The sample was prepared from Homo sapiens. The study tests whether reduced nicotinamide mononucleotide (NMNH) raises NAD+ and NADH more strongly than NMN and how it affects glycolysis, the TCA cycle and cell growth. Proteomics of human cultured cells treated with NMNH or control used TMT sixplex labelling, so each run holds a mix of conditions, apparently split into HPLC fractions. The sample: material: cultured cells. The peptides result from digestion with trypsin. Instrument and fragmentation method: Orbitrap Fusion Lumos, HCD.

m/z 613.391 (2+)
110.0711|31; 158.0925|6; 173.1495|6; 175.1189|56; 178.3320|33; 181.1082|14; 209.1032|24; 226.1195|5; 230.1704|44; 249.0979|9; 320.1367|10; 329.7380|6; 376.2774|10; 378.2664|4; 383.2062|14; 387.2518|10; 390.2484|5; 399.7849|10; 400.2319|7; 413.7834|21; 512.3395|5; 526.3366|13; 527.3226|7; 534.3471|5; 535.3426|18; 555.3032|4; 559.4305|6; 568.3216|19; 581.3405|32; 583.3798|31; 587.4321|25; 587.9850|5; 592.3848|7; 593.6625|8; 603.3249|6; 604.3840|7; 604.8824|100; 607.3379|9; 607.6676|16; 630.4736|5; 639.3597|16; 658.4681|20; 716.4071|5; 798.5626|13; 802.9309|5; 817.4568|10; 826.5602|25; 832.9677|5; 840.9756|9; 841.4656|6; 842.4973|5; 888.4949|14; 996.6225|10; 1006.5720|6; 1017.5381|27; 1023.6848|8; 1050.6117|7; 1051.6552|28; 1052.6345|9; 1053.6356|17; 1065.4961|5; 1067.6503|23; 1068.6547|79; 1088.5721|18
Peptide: [+229.1629]-K[+229.1629]APAPQR 0.80
Matched peaks: 604.8824 = precursor-NH3^2, 175.1189 = y1, 230.1704 = intact tag, 587.4321 = b1, 826.5602 = b4, 413.7834 = b4^2, 658.4681 = b2, 568.3216 = y5, 639.3597 = y6, 383.2062 = y3-NH3, 798.5626 = a4, 526.3366 = b6^2, 400.2319 = y3, 604.3840 = precursor-H2O^2, 559.4305 = a1, 158.0925 = y1-NH3, 630.4736 = a2